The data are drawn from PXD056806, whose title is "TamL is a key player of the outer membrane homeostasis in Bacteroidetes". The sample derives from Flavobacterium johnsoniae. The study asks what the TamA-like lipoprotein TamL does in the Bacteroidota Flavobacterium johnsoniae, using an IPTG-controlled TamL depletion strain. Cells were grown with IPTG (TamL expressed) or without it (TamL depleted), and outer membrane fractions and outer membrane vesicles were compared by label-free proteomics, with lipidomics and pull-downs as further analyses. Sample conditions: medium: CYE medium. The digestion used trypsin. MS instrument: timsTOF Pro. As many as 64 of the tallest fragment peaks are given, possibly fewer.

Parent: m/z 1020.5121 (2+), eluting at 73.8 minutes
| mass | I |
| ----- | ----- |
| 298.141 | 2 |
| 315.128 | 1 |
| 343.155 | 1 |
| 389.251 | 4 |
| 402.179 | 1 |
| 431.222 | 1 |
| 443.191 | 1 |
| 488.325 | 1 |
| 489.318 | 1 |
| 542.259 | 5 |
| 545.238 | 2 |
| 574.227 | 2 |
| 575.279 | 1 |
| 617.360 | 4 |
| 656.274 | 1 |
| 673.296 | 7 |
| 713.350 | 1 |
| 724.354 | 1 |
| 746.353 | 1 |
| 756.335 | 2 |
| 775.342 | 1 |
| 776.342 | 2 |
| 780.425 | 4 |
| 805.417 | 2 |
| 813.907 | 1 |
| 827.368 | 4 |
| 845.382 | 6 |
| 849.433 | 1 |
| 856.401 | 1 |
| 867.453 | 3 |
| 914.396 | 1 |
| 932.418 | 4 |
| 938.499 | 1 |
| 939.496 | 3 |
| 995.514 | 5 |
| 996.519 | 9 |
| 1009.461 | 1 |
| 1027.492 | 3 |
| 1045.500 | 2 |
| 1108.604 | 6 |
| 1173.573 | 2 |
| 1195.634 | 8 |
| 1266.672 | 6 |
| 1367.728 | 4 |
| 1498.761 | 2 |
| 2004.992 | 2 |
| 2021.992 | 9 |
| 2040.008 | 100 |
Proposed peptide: VGDAAQMTASLGASYEVLTR
P(correct): 99%
Mods: none | Elemental formula: C86H142N24O31S | Monoisotopic mass: 2038.9994 Da | Precursor mass error: +5.0 ppm | Measured neutral mass: 2039.010 Da
Annotated peaks: 389.251 y3; 488.325 y4; 617.360 y5; 780.425 y6; 867.453 y7; 938.499 y8; 995.514 y9; 1108.604 y10; 1195.634 y11; 1266.672 y12; 1367.728 y13; 1498.761 y14; 813.907 y15++; 849.433 y16++; 542.259 b6; 673.296 b7; 845.382 b9; 932.418 b10; 1045.500 b11; 1173.573 b13; 656.274 b7-NH3; 756.335 b8-H2O; 827.368 b9-H2O; 914.396 b10-H2O; 1027.492 b11-H2O; 2040.008 parent; 315.128 GDAA internal; 402.179 AAQM internal